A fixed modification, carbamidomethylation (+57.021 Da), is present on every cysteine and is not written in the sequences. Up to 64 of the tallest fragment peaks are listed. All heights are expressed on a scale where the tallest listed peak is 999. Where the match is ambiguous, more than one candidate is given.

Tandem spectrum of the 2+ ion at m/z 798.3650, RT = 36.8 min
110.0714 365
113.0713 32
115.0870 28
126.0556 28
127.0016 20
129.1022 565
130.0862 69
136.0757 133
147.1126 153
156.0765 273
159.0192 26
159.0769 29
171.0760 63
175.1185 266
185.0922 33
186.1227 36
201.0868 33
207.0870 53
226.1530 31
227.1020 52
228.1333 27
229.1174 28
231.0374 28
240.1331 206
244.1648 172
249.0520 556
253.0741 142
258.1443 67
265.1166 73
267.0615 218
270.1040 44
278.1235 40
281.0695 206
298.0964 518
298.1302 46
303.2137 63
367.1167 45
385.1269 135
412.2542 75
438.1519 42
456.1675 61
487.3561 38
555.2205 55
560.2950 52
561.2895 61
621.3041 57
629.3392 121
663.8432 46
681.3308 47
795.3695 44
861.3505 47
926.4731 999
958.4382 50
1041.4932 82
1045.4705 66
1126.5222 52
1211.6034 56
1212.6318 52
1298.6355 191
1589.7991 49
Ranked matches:
1. CHSAVDPAEYYKR 99%
Modifications: only the fixed ones; Chemical formula: C69H102N20O22S; Calculated monoisotopic mass: 1594.7198 Da; Error: -2.7 ppm; Share of listed intensity explained: 48%; Cleavages seen: 8 of 12; From protein: Mucin-2 (MUC2, Q02817); Taxon: Homo sapiens; Precursor neutral mass: 1594.715 Da; Order not fixed by the main ion series: C1-H2, P7-E9
Assigned peaks: 175.12 (y(1) +R) | 303.21 (y(2) +K) | 629.34 (y(4) +YY) | 926.47 (y(7) +PAE) | 1041.49 (y(8) +D) | 1211.60 (y(10) +AV) | 1298.64 (y(11) +S) | 298.10 (b(2) +CH) | 385.13 (b(3) +S) | 456.17 (b(4) +A) | 367.12 (b(3)-H2O) | 438.15 (b(4)-H2O) | 270.10 (a(2)) | 159.08 (SA internal) | 201.09 (AE internal) | 240.13 (SAV-H2O internal) | 258.14 (SAV internal) | 110.07 (immonium H) | 136.08 (immonium Y)

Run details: This sample is of Homo sapiens origin. Sample conditions: material: colon mucosa biopsy; clinical group: rheumatoid arthritis, gastrointestinal healthy; method: label-free LC-MS/MS, Q Exactive Plus, positive DDA. The proteins were cleaved with trypsin. Ion dissociation was performed by HCD.